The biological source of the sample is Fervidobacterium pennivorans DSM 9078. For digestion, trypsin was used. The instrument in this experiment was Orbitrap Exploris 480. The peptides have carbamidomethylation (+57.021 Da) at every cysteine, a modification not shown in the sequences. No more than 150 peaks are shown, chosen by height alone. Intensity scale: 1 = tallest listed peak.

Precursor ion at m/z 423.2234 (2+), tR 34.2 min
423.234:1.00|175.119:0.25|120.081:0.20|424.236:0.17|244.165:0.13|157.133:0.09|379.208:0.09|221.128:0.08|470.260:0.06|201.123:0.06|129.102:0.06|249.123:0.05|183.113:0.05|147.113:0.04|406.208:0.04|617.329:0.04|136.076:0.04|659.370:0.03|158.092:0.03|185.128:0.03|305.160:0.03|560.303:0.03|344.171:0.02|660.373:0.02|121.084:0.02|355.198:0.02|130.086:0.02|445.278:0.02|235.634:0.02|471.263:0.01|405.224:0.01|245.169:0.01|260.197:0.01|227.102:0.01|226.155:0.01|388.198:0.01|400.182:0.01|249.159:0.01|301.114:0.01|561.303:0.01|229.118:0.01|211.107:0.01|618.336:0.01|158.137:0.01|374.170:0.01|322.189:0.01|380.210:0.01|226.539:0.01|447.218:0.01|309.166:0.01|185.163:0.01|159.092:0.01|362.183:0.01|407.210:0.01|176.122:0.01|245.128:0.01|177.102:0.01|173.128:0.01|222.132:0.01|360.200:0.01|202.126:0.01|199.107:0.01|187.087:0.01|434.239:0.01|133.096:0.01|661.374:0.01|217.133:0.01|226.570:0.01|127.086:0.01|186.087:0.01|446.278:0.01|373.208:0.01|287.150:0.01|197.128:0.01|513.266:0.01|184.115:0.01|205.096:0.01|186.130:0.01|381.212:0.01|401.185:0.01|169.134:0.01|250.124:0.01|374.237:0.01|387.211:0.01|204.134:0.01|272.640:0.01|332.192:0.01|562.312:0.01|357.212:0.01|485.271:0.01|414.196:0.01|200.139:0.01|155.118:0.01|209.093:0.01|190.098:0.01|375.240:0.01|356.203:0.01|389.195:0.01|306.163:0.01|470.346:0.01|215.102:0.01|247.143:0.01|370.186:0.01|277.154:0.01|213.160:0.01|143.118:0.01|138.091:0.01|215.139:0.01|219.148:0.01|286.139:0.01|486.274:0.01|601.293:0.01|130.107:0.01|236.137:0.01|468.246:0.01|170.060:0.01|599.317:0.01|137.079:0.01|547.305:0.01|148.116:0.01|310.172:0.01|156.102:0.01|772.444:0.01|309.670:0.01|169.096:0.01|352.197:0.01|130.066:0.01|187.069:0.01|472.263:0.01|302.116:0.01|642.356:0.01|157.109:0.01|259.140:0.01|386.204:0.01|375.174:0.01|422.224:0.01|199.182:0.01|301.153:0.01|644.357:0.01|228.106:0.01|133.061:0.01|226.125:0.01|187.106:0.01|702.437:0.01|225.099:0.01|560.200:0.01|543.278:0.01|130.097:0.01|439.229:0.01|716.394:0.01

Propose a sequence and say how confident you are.
EVFPEPK
Posterior probability: 0.98
Runners-up: none in contention

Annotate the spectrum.
120.081 is immonium F, 121.084 is immonium F iso1, 129.102 is y1-H2O, 130.086 is y1-NH3, 147.113 is y1, 148.116 is y1 iso1, 201.123 is a2, 202.126 is a2 iso1, 211.107 is b2-H2O, 226.155 is y2-H2O, 229.118 is b2, 235.634 is y4²⁺, 236.137 is y4²⁺ iso1, 244.165 is y2, 245.169 is y2 iso1, 309.166 is y5²⁺, 309.670 is y5²⁺ iso1, 355.198 is y3-H2O, 356.203 is y3-H2O iso1, 373.208 is y3, 374.170 is FPE internal, 375.174 is FPE internal iso1, 470.260 is y4, 471.263 is y4 iso1, 472.263 is y4 iso2, 599.317 is y5-H2O, 617.329 is y5, 618.336 is y5 iso1, 716.394 is y6

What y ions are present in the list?
y1, y2, y3, y4, y5 and y6.

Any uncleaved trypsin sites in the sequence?
None were missed.

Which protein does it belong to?
Tryptophan--tRNA ligase (Ferpe_1523, H9UDJ8), residues 170 to 176.